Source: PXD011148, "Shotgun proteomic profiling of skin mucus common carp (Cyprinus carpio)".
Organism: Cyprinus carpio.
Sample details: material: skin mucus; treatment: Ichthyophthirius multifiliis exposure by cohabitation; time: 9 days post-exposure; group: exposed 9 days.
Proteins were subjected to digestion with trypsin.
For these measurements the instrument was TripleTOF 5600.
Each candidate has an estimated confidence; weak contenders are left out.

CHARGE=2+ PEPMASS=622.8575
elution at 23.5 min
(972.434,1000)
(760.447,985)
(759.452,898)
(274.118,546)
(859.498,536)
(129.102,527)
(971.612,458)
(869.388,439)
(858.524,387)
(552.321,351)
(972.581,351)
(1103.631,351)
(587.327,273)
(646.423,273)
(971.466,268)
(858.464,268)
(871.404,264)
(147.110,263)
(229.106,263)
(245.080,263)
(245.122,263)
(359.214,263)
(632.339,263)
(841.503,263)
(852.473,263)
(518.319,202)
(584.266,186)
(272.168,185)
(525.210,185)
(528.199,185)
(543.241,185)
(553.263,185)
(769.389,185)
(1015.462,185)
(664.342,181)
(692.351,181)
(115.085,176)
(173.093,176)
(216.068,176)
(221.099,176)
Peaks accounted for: 759.452: y6, 858.524: y7 +V, 971.612: y8 +I, 274.118: b3 +AAM, 129.102: y1-H2O, 841.503: y7-NH3, 115.085: a2
Peptide: AAMIVNQLTRK
Conf.: 90%
Elemental formula: C53H97N17O15S | Calculated monoisotopic mass: 1243.7071 Da | Precursor mass error: -5.3 ppm | Backbone bonds with an ion: 3 of 10